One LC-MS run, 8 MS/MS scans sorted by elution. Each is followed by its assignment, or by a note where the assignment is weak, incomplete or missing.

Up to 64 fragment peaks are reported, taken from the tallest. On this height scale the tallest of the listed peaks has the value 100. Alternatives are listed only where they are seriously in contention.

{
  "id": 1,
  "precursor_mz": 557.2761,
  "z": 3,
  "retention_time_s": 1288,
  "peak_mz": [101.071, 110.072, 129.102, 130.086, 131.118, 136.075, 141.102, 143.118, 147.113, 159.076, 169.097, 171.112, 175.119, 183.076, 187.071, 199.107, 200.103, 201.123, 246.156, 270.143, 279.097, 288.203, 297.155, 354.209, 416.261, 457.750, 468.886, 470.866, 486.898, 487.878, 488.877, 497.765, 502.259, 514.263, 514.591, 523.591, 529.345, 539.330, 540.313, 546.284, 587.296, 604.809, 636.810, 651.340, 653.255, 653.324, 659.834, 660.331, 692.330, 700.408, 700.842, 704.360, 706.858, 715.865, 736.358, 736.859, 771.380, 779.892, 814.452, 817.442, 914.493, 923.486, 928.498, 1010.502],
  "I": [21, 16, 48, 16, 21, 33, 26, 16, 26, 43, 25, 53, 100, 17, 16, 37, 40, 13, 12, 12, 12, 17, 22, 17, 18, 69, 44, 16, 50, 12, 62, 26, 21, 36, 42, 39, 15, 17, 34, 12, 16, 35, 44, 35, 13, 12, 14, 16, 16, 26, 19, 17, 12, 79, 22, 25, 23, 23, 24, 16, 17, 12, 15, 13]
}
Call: TPAQYDASELK(me)ASM(ox)K
Confidence: moderate, 80%
Alternative assignments: TPAQYDASE(me)LKASM(ox)K - very low, 5%; something else - very low, 15%
Marked peaks (best match):
ion	m/z
Imm-Q	101.071
y1-H2O	129.102
y1-NH3	130.086
Imm-Y	136.075
y1	147.113
a2	171.112
b2	199.107
b3	270.143
int PAQ	297.155
y6²⁺	354.209
y9²⁺	497.765
y14³⁺	523.591
y11-CH4SO²⁺	604.809
y11²⁺	636.810
y12-NH3²⁺	692.330
y12²⁺	700.842
y13-CH4SO²⁺	704.360
y13²⁺	736.358
y13²⁺ M+1	736.859
y8	923.486

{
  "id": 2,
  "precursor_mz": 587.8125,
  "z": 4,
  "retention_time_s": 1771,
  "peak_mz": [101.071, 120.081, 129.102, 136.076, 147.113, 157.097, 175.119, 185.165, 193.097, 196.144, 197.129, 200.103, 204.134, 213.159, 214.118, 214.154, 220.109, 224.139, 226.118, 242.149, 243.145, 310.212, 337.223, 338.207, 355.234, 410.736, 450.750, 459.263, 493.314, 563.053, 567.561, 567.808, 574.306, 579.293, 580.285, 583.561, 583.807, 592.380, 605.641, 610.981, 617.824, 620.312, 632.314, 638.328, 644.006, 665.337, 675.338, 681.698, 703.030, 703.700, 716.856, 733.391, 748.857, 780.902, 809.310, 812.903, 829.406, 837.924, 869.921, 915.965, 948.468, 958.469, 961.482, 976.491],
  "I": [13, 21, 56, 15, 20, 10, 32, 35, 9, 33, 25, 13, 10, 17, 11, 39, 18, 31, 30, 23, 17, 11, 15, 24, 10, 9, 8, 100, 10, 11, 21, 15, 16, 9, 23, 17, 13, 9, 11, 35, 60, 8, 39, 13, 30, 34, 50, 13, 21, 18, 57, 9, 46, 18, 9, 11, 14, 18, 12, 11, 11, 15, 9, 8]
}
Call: QLIVGVNKM(ox)DSTEPPYSQK(me3)R
Confidence: moderate, 80%
Alternative assignments: something else - very low, 20%
Marked peaks:
ion	m/z
a1	101.071
int VG-CO	129.102
Imm-Y	136.076
int VG	157.097
y1	175.119
int IV-CO	185.165
int IV	213.159
int VN	214.118
a2	214.154
b2-H2O	224.139
b2	242.149
int NK	243.145
b3-H2O	337.223
b3-NH3	338.207
b3	355.234
y6²⁺	410.736
y7-NH3²⁺	450.750
y7²⁺	459.263
b5-H2O	493.314
y9²⁺	574.306
y14³⁺	580.285
b6-H2O	592.380
y10²⁺	617.824
y16³⁺	632.314
y17³⁺	665.337
y11²⁺	675.338
y18³⁺	703.030
y12-CH4SO²⁺	716.856
y12²⁺	748.857
y13-CH4SO²⁺	780.902
y13²⁺	812.903
y14-CH4SO²⁺	837.924
y14²⁺	869.921

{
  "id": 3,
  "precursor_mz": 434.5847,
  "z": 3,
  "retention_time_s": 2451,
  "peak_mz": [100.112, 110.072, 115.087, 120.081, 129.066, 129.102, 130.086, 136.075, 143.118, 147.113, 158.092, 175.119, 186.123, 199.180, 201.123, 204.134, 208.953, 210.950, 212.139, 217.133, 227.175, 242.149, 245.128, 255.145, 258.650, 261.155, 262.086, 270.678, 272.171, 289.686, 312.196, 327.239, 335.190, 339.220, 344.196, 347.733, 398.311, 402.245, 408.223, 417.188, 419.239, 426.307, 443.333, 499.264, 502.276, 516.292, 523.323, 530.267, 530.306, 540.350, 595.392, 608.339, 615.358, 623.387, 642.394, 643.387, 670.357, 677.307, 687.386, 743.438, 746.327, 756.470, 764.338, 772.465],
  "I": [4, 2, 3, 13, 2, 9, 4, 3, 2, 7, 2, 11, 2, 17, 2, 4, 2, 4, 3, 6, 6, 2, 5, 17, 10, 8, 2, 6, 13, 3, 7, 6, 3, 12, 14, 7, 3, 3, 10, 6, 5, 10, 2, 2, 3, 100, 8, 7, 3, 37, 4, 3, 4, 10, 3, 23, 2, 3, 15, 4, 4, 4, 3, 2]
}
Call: K(me)LAVNM(ox)VPFPR
Confidence: moderate, 80%
Alternative assignments: something else - very low, 20%
Marked peaks:
ion	m/z
Imm-F	120.081
y1-NH3	158.092
y1	175.119
int PF-CO	217.133
int PF	245.128
y2-NH3	255.145
y4²⁺	258.650
int NM(ox)	262.086
b5²⁺	270.678
y2	272.171
b3	327.239
b6-H2O²⁺	335.190
b6²⁺	344.196
a4	398.311
y3	419.239
b4	426.307
y4-NH3	499.264
y4	516.292
b5-NH3	523.323
b5	540.350
y5	615.358
b6-CH4SO	623.387
b6-NH3	670.357
b6	687.386

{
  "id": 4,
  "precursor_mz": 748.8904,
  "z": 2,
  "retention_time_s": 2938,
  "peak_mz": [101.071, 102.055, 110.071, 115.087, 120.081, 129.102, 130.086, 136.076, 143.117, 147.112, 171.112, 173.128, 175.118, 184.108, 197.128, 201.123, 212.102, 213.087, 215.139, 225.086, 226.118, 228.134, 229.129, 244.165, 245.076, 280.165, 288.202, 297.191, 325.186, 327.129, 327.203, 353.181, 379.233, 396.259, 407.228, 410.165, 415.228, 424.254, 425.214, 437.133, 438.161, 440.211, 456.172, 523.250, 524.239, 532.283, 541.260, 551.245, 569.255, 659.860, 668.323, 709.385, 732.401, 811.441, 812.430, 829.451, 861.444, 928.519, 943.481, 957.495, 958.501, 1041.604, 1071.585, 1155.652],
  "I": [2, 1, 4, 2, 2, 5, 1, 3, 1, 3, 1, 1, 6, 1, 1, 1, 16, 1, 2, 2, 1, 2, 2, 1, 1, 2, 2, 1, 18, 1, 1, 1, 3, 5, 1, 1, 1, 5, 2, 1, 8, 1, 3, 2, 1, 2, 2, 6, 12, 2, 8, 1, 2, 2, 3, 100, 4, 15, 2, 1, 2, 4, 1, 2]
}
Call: EDPNLVPSISNK(fo)R
Confidence: high, 90%
Chemical formula: C63H105N19O23
Marked peaks:
ion	m/z
a1	102.055
int SI-CO	173.128
y1	175.118
int PN-CO	184.108
int VP	197.128
int SI	201.123
int PN	212.102
int DP	213.087
int NL	228.134
b2	245.076
int PNL	325.186
int DPN	327.129
int NLV	327.203
y7²⁺	415.228
int PNLV	424.254
b4-H2O	438.161
int DPNL	440.211
b4	456.172
y4	532.283
a5	541.260
b5-H2O	551.245
b5	569.255
b6	668.323
y6	732.401
y7-H2O	811.441
y7-NH3	812.430
y7	829.451
y8	928.519
y9	1041.604
y10	1155.652

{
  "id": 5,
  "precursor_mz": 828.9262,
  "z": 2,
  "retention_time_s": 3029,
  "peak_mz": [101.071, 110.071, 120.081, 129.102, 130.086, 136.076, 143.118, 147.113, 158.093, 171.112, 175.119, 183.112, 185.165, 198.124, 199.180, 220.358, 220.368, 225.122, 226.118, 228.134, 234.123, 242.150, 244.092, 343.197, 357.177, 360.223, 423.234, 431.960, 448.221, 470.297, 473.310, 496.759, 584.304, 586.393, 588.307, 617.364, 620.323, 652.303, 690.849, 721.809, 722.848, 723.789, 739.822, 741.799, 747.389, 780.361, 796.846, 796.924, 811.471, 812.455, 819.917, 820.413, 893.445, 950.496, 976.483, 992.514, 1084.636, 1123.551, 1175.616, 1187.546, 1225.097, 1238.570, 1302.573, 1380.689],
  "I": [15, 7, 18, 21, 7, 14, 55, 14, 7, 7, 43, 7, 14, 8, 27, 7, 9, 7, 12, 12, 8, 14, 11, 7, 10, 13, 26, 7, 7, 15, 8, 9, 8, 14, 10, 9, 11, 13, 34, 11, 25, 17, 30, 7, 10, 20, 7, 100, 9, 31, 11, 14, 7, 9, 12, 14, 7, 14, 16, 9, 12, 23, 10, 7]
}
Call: VIK(me)DFM(ox)IQGGDFTR
Confidence: high, 90%
Chemical formula: C74H117N19O22S
Marked peaks:
ion	m/z
Imm-Q	101.071
Imm-F	120.081
y1-NH3	158.093
y1	175.119
a2	185.165
y3	423.234
b4	470.297
b5	617.364
y6	652.303
y12-CH4SO²⁺	690.849
y12²⁺	722.848
y7	780.361
p-CH4SO²⁺	796.924
p-H2O²⁺	819.917
p-NH3²⁺	820.413
y8	893.445
y9-CH4SO	976.483
y10-CH4SO	1123.551
y10	1187.546
y11-CH4SO	1238.570
y11	1302.573
y12-CH4SO	1380.689

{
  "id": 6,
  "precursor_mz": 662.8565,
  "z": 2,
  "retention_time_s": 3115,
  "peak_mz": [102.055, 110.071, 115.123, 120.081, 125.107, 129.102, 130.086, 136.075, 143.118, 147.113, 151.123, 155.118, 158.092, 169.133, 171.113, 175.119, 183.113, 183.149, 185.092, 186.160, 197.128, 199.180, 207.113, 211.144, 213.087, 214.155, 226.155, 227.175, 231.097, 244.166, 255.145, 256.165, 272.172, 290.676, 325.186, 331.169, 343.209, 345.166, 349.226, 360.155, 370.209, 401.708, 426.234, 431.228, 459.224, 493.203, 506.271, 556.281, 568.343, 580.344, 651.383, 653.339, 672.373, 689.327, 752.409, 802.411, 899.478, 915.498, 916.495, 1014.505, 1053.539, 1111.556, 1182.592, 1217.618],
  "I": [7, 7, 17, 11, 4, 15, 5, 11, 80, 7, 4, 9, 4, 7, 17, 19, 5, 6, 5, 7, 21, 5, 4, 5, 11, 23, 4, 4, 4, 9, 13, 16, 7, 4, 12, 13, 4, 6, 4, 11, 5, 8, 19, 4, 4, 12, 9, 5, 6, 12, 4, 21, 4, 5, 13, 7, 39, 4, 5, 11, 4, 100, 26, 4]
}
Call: K(me)APDFVFYAPR
Confidence: high, 90%
Chemical formula: C65H93N15O15
Marked peaks:
ion	m/z
a1	115.123
Imm-F	120.081
Imm-Y	136.075
y1-NH3	158.092
y1	175.119
int PD-CO	185.092
a2	186.160
b2-NH3	197.128
int PD	213.087
b2	214.155
y2-NH3	255.145
y2	272.172
y3	343.209
int PDF	360.155
b7-NH3²⁺	401.708
b4	426.234
int PDFV	459.224
y4	506.271
y9²⁺	556.281
y5	653.339
b6	672.373
y6	752.409
b7-NH3	802.411
y7	899.478
y8	1014.505
b9	1053.539
y9	1111.556
y10	1182.592

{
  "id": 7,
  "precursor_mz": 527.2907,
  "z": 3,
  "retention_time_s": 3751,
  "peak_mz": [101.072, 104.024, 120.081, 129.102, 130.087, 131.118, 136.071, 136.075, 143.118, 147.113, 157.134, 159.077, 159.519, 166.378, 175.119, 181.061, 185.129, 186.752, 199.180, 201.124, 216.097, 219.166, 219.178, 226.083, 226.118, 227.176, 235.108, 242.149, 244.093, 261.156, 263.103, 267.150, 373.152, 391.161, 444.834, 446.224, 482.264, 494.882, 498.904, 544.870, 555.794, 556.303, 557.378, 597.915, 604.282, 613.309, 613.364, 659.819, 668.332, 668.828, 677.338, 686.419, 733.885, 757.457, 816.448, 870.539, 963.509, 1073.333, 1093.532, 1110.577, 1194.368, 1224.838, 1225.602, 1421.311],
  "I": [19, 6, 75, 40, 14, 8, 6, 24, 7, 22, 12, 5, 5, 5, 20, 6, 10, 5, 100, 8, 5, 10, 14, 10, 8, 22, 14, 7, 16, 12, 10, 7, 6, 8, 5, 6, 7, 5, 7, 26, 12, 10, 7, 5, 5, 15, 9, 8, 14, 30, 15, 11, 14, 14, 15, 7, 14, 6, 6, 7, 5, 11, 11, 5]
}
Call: LLQDFFNGK(me)ELNK
Confidence: moderate, 70%
Alternative assignments: LLQDFFNGKE(me)LNK - very low, 15%; something else - very low, 15%
Marked peaks (best match):
ion	m/z
Imm-Q	101.072
Imm-F	120.081
y1-H2O	129.102
y1-NH3	130.087
y1	147.113
a2	199.180
int QD-CO	216.097
b2	227.176
int LQ	242.149
int QD	244.093
y2	261.156
int QDF	391.161
y8²⁺	482.264
y9²⁺	555.794
y10²⁺	613.309
y11-H2O²⁺	668.332
y11-NH3²⁺	668.828
y11²⁺	677.338
y12²⁺	733.885
y7	816.448
y8	963.509
y9	1110.577
y10	1225.602

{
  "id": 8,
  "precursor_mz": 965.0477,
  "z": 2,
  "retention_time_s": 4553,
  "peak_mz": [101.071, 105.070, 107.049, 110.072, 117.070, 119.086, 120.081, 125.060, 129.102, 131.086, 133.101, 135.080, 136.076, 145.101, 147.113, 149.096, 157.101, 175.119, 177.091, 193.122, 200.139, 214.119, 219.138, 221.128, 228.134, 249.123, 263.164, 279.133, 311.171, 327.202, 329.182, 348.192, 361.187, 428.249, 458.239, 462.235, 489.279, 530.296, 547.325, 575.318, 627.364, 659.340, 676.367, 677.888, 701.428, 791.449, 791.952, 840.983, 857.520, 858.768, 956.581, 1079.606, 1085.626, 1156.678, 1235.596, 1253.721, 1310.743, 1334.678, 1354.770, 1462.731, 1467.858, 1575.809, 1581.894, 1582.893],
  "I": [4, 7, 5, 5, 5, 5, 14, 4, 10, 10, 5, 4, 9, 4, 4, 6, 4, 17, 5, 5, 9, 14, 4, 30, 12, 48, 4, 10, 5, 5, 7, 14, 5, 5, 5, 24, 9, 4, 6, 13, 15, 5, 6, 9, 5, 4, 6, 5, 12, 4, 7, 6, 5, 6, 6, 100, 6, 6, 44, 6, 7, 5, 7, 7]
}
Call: TFVNITPAEVGVLVGK(me)DR
Confidence: moderate, 75%
Alternative assignments: TFVNITPAEVGVLVGKD(me)R - very low, 10%; something else - very low, 15%
Marked peaks (best match):
ion	m/z
Imm-F	120.081
y1	175.119
int GK(me)	200.139
int VN	214.119
a2	221.128
int NI	228.134
b2	249.123
int NIT-H2O	311.171
int VNI	327.202
int NIT	329.182
b3	348.192
int FVN	361.187
int VNIT	428.249
b4	462.235
y4	489.279
a5	547.325
b5	575.318
y12²⁺	627.364
b6-NH3	659.340
b6	676.367
y13²⁺	677.888
y6	701.428
y15²⁺	791.449
y15²⁺ M+1	791.952
y16²⁺	840.983
y8	857.520
y9	956.581
y10	1085.626
y11	1156.678
y12	1253.721
y13	1354.770
y14	1467.858
y15	1581.894
y15 M+1	1582.893

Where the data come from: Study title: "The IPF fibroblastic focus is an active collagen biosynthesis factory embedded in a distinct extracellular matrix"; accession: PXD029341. The sample comes from Homo sapiens. Sample conditions: material: lung tissue, laser capture microdissected; clinical group: non-fibrotic control. The peptides result from digestion with trypsin. The peptide ions were fragmented by HCD; the mass spectrometer was Q Exactive HF.